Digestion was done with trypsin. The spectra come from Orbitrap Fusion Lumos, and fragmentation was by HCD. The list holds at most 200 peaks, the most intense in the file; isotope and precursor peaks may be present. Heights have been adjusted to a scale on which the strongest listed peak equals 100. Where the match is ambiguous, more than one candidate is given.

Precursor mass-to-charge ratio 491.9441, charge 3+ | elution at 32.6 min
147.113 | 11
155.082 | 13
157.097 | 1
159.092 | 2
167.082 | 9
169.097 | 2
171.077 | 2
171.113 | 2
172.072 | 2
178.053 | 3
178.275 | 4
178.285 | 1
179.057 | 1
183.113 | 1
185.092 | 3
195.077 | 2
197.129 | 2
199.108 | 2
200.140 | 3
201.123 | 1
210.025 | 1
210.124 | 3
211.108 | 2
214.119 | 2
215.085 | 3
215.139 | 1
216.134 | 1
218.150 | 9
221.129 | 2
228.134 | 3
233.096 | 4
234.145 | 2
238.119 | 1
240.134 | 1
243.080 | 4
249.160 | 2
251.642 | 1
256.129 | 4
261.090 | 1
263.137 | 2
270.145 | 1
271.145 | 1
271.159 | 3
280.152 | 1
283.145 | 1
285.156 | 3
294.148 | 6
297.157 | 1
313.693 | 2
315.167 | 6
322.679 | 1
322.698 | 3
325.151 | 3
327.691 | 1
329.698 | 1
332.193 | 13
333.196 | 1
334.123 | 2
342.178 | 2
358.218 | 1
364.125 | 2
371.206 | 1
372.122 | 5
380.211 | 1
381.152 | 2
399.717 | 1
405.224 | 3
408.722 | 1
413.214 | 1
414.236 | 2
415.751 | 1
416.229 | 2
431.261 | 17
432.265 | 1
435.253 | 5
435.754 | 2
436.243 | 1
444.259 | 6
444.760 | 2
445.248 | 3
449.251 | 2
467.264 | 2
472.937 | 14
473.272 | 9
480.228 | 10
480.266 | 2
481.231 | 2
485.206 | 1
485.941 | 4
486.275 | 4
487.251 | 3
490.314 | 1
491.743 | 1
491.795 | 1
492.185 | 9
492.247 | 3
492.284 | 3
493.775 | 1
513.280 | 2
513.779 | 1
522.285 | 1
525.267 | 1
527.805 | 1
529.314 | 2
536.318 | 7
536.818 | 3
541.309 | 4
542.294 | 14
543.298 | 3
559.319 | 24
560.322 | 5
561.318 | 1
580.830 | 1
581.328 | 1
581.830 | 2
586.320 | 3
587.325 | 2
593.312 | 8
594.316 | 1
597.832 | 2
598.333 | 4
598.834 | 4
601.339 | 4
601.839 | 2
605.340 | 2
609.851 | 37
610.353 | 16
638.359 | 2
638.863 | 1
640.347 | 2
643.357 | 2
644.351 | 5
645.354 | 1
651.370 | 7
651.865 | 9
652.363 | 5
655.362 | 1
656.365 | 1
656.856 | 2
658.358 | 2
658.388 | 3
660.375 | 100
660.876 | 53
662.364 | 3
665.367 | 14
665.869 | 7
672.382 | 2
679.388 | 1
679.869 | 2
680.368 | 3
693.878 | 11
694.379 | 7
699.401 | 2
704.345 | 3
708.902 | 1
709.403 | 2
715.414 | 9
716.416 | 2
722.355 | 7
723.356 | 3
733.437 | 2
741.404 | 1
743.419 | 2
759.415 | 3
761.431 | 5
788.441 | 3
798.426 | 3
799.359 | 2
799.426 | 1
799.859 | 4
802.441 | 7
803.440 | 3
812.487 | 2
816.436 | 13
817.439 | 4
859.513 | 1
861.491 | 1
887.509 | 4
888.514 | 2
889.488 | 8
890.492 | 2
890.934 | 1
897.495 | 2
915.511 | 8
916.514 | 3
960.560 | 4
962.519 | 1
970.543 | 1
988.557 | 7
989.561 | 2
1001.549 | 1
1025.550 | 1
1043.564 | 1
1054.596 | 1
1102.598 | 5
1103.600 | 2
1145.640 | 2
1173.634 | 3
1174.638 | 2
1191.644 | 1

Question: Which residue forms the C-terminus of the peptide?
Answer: K (lysine).

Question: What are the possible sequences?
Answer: GPTFRISGVQVNAK (prob. 99%)

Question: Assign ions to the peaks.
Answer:
  660.375 y12^2
  660.876 y12^2 iso1
  609.851 y11^2
  559.319 y5
  431.261 y4
  610.353 y11^2 iso1
  472.937 y13^3
  542.294 y5-NH3
  332.193 y3
  155.082 b2
  816.436 b8
  147.113 y1
  218.150 y2
  651.865 y12-NH3^2
  715.414 y7
  473.272 y13^3 iso1
  915.511 b9
  802.441 y8
  536.318 y10^2
  651.370 y12-H2O^2
  315.167 y3-NH3
  652.363 y12-NH3^2 iso1
  560.322 y5 iso1
  256.129 b3
  485.941 precursor-H2O^3
  887.509 a9
  817.439 b8 iso1
  486.275 precursor-H2O^3 iso1
  601.339 y11-NH3^2
  228.134 a3
  798.426 b8-H2O
  759.415 b7
  788.441 a8
  200.140 y2-H2O
  658.388 y6
  285.156 int GVQ
  405.224 int TFR
  543.298 y5-NH3 iso1
  536.818 y10^2 iso1
  916.514 b9 iso1
  803.440 y8 iso1
  897.495 b9-H2O
  214.119 int VN
  716.416 y7 iso1
  449.251 b9-H2O^2
  342.178 int QVN
  601.839 y11-NH3^2 iso1
  709.403 y13^2 iso1
  672.382 b6
  414.236 y4-NH3
  199.108 int PT
  513.280 b10-H2O^2
  171.113 int PT-CO
  888.514 a9 iso1
  371.206 b7-H2O^2
  741.404 b7-H2O
  216.134 y4^2
  413.214 int QVNA
  399.717 b8-H2O^2
  432.265 y4 iso1
  1043.564 b10
  708.902 y13^2
  238.119 b3-H2O
  280.152 b5^2
  329.698 y6^2
  380.211 b7^2
  201.123 y2-NH3
  1025.550 b10-H2O
  513.779 b10-H2O^2 iso1
  527.805 y10-NH3^2
  333.196 y3 iso1
  799.426 b8-H2O iso1
  327.691 b6-H2O^2
  655.362 b6-NH3
  157.097 int GV
  522.285 b10^2
  1054.596 y10-NH3
  408.722 b8^2